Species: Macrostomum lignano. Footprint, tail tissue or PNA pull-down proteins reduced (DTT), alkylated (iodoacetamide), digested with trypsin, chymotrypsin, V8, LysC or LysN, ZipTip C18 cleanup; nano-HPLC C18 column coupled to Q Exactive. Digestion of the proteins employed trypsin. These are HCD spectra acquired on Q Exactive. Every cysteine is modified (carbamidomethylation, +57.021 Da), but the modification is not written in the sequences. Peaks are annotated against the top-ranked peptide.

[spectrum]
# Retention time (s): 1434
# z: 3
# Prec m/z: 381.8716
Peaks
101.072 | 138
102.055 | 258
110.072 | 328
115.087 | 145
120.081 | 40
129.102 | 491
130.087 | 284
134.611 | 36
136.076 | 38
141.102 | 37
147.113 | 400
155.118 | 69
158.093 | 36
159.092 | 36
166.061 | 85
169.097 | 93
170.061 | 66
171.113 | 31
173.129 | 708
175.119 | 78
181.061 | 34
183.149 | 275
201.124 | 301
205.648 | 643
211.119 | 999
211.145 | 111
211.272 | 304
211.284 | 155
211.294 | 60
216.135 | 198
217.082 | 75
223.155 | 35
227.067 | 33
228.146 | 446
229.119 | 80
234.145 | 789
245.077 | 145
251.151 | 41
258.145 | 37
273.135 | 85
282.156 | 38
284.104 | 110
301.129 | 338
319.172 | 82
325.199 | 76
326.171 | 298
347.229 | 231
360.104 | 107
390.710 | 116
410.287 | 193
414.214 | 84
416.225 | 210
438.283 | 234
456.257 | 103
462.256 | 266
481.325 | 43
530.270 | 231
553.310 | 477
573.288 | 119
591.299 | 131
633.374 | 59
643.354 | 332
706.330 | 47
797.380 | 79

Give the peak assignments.
b2-NH3 = 211.12; y2 = 234.15; y1-H2O = 129.10; b5 = 553.31; b2 = 228.15; y1 = 147.11; int(PLD) = 326.17; y1-NH3 = 130.09; y4 = 462.26; imm(E) = 102.06; b4 = 438.28; y3 = 347.23; y2-H2O = 216.14; a4 = 410.29; y5 = 591.30; y5-H2O = 573.29; int(DED) = 360.10; b7 = 797.38; b3 = 325.20; y6 = 706.33

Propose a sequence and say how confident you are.
#1 ARPLDEDLSK - 99%

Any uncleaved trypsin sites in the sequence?
Zero missed sites.